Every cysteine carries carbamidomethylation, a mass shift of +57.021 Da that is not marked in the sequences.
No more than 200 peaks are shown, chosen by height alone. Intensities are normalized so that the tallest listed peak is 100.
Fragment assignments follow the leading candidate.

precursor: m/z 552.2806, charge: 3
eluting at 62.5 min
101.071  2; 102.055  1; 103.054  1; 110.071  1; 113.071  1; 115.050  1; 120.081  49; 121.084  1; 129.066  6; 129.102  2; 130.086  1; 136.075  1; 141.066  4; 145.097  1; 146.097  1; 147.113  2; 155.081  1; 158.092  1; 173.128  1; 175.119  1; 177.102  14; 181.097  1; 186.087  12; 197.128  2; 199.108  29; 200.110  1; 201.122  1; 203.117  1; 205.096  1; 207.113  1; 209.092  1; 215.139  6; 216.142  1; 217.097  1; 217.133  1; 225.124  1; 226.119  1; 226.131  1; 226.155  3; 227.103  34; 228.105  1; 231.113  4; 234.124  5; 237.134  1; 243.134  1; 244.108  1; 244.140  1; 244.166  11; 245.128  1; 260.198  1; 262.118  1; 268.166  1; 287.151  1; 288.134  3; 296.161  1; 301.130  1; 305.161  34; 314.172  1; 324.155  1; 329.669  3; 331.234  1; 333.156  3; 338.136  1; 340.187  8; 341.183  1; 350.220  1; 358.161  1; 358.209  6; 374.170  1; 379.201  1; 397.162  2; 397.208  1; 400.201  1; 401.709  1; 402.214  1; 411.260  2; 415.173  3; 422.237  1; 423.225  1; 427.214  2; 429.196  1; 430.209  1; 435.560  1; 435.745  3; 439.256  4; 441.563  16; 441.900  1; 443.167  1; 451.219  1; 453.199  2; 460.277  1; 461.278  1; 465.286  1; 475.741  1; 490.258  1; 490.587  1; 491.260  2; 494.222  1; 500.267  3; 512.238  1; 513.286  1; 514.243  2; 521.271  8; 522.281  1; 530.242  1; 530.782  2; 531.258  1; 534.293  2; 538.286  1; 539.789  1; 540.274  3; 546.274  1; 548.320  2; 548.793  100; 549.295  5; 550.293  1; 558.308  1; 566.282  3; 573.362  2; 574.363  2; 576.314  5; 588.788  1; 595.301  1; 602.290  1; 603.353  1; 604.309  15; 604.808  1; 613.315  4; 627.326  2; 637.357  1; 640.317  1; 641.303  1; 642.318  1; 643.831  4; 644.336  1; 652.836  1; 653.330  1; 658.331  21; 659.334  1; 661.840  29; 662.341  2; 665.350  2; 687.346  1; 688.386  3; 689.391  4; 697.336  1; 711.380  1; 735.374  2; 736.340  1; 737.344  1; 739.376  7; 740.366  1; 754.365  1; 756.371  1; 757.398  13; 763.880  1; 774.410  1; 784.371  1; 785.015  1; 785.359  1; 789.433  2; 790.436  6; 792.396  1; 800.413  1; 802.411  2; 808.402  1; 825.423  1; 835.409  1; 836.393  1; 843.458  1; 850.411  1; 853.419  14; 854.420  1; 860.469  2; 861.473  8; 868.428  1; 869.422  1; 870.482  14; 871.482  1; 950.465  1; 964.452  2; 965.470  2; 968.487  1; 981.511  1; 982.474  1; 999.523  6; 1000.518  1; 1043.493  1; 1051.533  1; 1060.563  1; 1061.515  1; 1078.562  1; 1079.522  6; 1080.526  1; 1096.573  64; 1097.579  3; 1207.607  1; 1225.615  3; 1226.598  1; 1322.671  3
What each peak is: 147.113 = y1 | 244.166 = y2 | 358.209 = y3 | 521.271 = y4 | 658.331 = y5 | 329.669 = y5++ | 757.398 = y6 | 379.201 = y6++ | 870.482 = y7 | 435.745 = y7++ | 999.523 = y8 | 500.267 = y8++ | 1096.573 = y9 | 548.793 = y9++ | 1225.615 = y10 | 613.315 = y10++ | 1322.671 = y11 | 661.840 = y11++ | 735.374 = y12++ | 490.587 = y12+++ | 763.880 = y13++ | 792.396 = y14++ | 129.066 = b2 | 186.087 = b3 | 333.156 = b4 | 430.209 = b5 | 129.102 = y1-H2O | 130.086 = y1-NH3 | 226.155 = y2-H2O | 341.183 = y3-NH3 | 641.303 = y5-NH3 | 740.366 = y6-NH3 | 981.511 = y8-H2O | 491.260 = y8-H2O++ | 1078.562 = y9-H2O | 539.789 = y9-H2O++ | 540.274 = y9-NH3++ | 1207.607 = y10-H2O | 604.309 = y10-H2O++ | 652.836 = y11-H2O++ | 697.336 = b13-H2O++ | 101.071 = a2 | 158.092 = a3 | 305.161 = a4 | 402.214 = a5 | 546.274 = precursor-H2O+++ | 115.050 = GG internal | 177.102 = GF-CO internal | 199.108 = PE-CO internal | 205.096 = GF internal | 209.092 = PE-H2O internal | 217.133 = FP-CO internal | 227.103 = PE internal | 237.134 = VH internal | 245.128 = FP internal | 262.118 = GGF internal | 301.130 = HY internal | 324.155 = PEP internal | 340.187 = PEL internal | 350.220 = LVH internal | 374.170 = FPE internal | 400.201 = VHY internal | 415.173 = HYN internal | 439.256 = PELV internal | 453.199 = PEPE internal | 514.243 = VHYN internal | 566.282 = PEPEL internal | 576.314 = PELVH internal | 665.350 = PEPELV internal | 739.376 = PELVHY internal | 102.055 = E immonium | 110.071 = H immonium | 120.081 = F immonium | 136.075 = Y immonium | 121.084 = F immonium isotope | 200.110 = PE-CO internal isotope | 228.105 = PE internal isotope | 549.295 = y9++ isotope | 604.808 = y10-H2O++ isotope | 659.334 = y5 isotope | 662.341 = y11++ isotope | 871.482 = y7 isotope | 1000.518 = y8 isotope | 1097.579 = y9 isotope
Candidate peptides:
1. AGGFPEPELVHYNPK, 0.99
Mods: none | Elemental formula: C77H111N19O22 | Precursor mass error: +2.9 ppm | Matched intensity: 78% | Backbone bonds with an ion: 14 of 14 | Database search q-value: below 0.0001 | Protein's organism: Pisum sativum | Precursor neutral mass: 1653.820 Da | Order not shown by the fragments: none
Further peaks fit a co-eluting peptide: ELATDIEALK, 2+, precursor 551.80. Ions: 243.134 = b2 | 260.198 = y2 | 314.172 = b3 | 331.234 = y3 | 460.277 = y4 | 530.242 = b5 | 573.362 = y5 | 688.386 = y6 | 789.433 = y7 | 860.469 = y8

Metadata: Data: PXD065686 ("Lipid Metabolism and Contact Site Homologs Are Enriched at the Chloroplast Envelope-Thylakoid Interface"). Sample species: Lathyrus oleraceus. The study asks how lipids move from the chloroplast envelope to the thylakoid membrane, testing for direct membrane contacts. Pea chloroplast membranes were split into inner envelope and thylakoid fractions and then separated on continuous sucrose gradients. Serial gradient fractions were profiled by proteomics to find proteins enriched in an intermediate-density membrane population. Experimental condition: material: chloroplast membrane fraction; extract: sucrose gradient membrane fraction, in-gel tryptic digest. Proteolytic enzyme: trypsin. These spectra were measured on Orbitrap Eclipse.